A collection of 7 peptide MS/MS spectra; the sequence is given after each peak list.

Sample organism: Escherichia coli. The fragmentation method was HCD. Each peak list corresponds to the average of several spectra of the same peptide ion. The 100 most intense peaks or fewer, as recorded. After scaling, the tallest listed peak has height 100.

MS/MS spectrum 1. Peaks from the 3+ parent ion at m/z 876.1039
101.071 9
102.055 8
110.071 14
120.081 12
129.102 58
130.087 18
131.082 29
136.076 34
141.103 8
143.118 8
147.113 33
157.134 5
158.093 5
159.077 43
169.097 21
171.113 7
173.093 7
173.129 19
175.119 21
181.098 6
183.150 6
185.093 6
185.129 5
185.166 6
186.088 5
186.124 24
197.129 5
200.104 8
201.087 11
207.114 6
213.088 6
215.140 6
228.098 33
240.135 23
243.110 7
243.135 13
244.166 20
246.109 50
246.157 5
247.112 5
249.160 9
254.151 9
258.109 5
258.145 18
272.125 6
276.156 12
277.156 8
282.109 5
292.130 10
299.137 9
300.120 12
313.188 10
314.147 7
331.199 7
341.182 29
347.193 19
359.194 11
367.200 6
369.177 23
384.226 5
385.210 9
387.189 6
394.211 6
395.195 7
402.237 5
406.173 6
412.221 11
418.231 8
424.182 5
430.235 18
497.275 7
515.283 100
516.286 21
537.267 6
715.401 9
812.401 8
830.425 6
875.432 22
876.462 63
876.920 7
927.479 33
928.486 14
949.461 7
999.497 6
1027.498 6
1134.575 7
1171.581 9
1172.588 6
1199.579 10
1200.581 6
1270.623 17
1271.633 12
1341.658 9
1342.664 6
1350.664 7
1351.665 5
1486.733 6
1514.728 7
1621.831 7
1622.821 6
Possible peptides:
1. SASLAYQNAVTAVSEGKPDSIPAAEK and a sodium ion in place of a proton (+21.982 Da), position not fixed by the fragments: 99%
Peaks accounted for:
imm Q	101.071
imm E	102.055
y1-H2O	129.102
y1-NH3	130.087
a2	131.082
imm Y	136.076
int. PA-CO	141.103
int. AV-CO	143.118
y1	147.113
int. LA-CO	157.134
int. NA-CO	158.093
b2	159.077
int. PA	169.097
int. AV	171.113
int. TA	173.093
int. PD-CO	185.093
int. LA	185.129
int. NA	186.088
int. GK	186.124
int. AE	201.087
int. PD	213.088
b3-H2O	228.098
int. PAA	240.135
int. QN	243.110
b3	246.109
b3 13C	247.112
y5++	258.145
int. AAE	272.125
y2	276.156
int. PDS-H2O	282.109
int. YQ	292.130
int. PDS	300.120
int. QNA	314.147
a4	331.199
b4-H2O	341.182
y3	347.193
b4	359.194
int. PAAE	369.177
a5	402.237
int. YQN	406.173
b5-H2O	412.221
y4	418.231
int. SE[Cation:Na]GK	424.182
b5	430.235
y5-H2O	497.275
y5	515.283
y5 13C	516.286
y7	715.401
y8	830.425
y9	927.479
y9 13C	928.486
y13	1350.664
y13 13C	1351.665

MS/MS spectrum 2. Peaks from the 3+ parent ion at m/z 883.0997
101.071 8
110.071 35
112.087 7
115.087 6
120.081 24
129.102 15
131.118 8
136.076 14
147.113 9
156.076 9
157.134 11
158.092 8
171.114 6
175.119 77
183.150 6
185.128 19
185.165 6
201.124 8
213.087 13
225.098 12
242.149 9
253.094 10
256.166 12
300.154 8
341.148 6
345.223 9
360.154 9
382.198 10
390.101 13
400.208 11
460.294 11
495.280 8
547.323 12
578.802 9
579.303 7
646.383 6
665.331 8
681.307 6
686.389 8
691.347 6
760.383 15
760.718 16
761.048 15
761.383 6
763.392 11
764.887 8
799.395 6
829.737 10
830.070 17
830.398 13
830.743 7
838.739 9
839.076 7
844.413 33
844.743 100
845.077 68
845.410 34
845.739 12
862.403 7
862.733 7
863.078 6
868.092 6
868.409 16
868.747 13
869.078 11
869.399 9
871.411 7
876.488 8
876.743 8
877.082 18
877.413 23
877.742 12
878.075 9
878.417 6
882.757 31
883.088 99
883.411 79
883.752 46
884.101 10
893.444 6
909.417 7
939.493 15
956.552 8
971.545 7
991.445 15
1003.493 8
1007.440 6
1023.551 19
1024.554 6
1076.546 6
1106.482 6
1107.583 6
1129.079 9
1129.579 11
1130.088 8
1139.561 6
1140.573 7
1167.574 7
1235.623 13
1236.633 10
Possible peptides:
1. [Carboxymethyl]-IQQQQDIDNGTLPDFISETASIR: 90%
Peaks accounted for:
imm Q	101.071
imm R-NH3	112.087
imm F	120.081
y1-NH3	158.092
y1	175.119
b2	300.154
int. PDF	360.154
y7++	382.198
a3	400.208
y5	547.323
y7	763.392
y16++	868.409
y8	876.488
parent-H2O+++	877.082
parent-H2O+++ 13C	877.413
parent-H2O+++ 13C2	877.742
parent-H2O+++ 13C3	878.075
parent+++	883.088
parent+++ 13C	883.411
parent+++ 13C2	883.752
parent+++ 13C3	884.101
y9	1023.551
y9 13C	1024.554
y11	1235.623
y11 13C	1236.633

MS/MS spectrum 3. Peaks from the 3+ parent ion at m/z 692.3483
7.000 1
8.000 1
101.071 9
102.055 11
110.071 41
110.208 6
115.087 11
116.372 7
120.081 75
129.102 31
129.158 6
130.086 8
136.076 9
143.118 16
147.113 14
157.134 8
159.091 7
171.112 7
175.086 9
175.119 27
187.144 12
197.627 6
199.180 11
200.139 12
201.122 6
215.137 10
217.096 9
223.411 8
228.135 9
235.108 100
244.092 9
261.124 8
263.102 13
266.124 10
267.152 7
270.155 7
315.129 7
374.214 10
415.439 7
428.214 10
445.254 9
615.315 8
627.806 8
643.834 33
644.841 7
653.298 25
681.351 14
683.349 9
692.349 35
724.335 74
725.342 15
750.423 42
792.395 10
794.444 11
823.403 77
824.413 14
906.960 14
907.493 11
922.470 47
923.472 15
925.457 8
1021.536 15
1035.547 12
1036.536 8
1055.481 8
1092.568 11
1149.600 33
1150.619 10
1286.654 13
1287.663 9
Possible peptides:
1. DFNEALVHQVVVAY[Nitro]AAGAR: 99%
Peaks accounted for:
imm Q	101.071
imm E	102.055
imm H	110.071
imm F	120.081
imm Y	136.076
int. VA-CO	143.118
int. VA	171.112
y1	175.119
int. QV-CO	200.139
int. QV	228.135
a2	235.108
int. NE	244.092
b2	263.102
int. HQ	266.124
int. NEA	315.129
y4	374.214
int. NEAL	428.214
y5	445.254
y12++	643.834
y6	653.298
parent+++	692.349
y7	724.335
y7 13C	725.342
y8	823.403
y8 13C	824.413
y17++	906.960
y9	922.470
y9 13C	923.472
y10	1021.536
y11	1149.600
y11 13C	1150.619
y12	1286.654
y12 13C	1287.663

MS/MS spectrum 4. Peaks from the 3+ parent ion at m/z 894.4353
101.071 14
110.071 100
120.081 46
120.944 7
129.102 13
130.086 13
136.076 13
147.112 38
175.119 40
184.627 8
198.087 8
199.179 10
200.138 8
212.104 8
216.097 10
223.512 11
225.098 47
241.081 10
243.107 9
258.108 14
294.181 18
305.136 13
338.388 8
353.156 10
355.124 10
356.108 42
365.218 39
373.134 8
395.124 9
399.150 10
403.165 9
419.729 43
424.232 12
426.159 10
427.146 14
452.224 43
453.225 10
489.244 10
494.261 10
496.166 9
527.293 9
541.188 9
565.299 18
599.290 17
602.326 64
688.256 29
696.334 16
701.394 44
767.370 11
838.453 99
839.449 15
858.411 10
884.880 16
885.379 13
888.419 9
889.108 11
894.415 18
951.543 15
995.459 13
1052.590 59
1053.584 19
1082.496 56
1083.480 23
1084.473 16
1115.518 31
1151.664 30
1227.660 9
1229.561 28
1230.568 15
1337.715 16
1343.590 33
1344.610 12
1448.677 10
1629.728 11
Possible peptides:
1. HSQVFSTAEDNQS[Formyl]AVTIHVLQGER: 98%
Peaks accounted for:
imm Q	101.071
imm H	110.071
imm F	120.081
y1	175.119
int. SQ-H2O	198.087
int. SQ	216.097
b2	225.098
int. NQ	243.107
b3	353.156
y7++	419.729
a4	424.232
b4	452.224
b4 13C	453.225
y4	489.244
b5	599.290
y5	602.326
y6	701.394
y7	838.453
y7 13C	839.449
b8	858.411
parent-H2O+++	888.419
y8	951.543
y9	1052.590
y9 13C	1053.584
y10	1151.664
y12	1337.715
b15	1629.728

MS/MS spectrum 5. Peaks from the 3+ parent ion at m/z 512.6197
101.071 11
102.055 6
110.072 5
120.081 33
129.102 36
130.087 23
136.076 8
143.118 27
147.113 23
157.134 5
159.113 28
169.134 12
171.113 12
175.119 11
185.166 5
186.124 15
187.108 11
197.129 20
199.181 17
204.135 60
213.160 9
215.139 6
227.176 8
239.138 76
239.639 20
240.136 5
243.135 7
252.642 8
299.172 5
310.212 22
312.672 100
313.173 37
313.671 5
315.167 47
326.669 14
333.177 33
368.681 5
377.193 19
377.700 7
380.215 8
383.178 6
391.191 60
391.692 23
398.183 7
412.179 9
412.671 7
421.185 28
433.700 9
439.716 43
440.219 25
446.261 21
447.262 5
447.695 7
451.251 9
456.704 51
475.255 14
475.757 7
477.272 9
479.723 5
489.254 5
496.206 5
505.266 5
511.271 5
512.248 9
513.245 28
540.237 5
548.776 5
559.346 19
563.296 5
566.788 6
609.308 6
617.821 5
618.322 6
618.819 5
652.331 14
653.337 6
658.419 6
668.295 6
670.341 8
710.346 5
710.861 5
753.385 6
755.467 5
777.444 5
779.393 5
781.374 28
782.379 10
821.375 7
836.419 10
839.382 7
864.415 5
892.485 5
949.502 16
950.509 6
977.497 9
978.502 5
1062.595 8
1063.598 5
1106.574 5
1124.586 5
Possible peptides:
1. LGIQAFEPVLIEGK, carrying a sodium ion in place of a proton (+21.982 Da) at an undetermined site: 99%
Peaks accounted for:
imm Q	101.071
imm E	102.055
imm F	120.081
y1-H2O	129.102
y1-NH3	130.087
a2	143.118
y1	147.113
b2	171.113
y2-H2O	186.124
y2-NH3	187.108
y2	204.135
int. GIQ	299.172
int. PVL	310.212
y3-H2O	315.167
y3	333.177
y4	446.261
y4 13C	447.262
y5	559.346
y11-H2O++	617.821
y11-NH3++	618.322
y11-NH3++ 13C	618.819
y6	658.419
y7	755.467

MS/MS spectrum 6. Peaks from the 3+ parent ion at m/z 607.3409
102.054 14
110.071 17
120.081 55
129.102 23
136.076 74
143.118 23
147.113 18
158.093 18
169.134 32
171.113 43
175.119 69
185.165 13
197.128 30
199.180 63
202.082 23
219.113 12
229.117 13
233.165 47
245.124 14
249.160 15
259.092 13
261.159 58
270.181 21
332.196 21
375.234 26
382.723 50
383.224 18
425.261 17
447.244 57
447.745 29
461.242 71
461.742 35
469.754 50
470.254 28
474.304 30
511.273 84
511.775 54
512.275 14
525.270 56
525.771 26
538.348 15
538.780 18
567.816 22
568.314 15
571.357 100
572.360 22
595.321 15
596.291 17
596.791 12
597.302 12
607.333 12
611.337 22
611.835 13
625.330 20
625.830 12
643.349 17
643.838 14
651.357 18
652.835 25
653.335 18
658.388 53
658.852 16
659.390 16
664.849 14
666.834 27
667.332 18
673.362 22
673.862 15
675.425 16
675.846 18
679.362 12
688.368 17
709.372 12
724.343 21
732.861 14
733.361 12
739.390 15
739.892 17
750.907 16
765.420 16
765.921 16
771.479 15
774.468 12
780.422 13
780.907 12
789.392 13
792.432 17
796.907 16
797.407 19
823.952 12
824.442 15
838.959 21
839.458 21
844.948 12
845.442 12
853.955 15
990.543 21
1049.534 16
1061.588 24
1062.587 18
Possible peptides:
1. IFALPVIEQISPVLSR with a potassium ion in place of a proton (+37.956 Da); the site is not settled: 99%
Peaks accounted for:
imm F	120.081
y1-NH3	158.093
y1	175.119
a2	233.165
y2-NH3	245.124
b2	261.159
b3	332.196
y3	375.234
y4	474.304
y5	571.357
y5 13C	572.360
parent+++	607.333
y6	658.388
y6 13C	659.390
y12-H2O++	679.362
y12++	688.368
y7	771.479
y14++	780.422
y15-H2O++	844.948
y15-H2O++ 13C	845.442
y15++	853.955
b9	1049.534

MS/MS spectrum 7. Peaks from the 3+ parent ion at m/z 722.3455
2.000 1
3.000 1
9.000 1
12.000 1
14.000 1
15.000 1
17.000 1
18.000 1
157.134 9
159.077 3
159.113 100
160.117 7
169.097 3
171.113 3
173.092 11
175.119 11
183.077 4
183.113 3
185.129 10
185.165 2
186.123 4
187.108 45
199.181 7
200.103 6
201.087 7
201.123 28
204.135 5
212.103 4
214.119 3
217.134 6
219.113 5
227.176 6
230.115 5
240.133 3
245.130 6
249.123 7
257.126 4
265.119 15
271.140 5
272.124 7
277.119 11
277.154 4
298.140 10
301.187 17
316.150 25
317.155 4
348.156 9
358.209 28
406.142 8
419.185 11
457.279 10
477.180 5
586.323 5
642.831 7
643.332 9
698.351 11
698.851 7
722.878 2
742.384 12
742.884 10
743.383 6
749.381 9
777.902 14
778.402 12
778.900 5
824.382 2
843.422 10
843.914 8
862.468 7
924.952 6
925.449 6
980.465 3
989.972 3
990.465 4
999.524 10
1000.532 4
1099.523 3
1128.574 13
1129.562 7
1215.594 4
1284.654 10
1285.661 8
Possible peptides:
1. SVEYMAAQ[Deamidated]GVEHLYEVGPGK: 99%
Peaks accounted for:
a2	159.113
a2 13C	160.117
b2-H2O	169.097
int. AQ[Deamidated]-CO	173.092
y2-H2O	186.123
b2	187.108
int. AQ[Deamidated]	201.087
y2	204.135
int. GPG	212.103
int. AAQ[Deamidated]	272.124
int. LY	277.154
b3-H2O	298.140
y3	301.187
b3	316.150
b3 13C	317.155
y4	358.209
y5	457.279
y6	586.323
y12++	642.831
y12++ 13C	643.332
y13-H2O++	698.351
y13-H2O++ 13C	698.851
y7	749.381
y8	862.468
y18++	989.972
y18++ 13C	990.465
y9	999.524
y9 13C	1000.532
y10	1128.574
y10 13C	1129.562
y12	1284.654
y12 13C	1285.661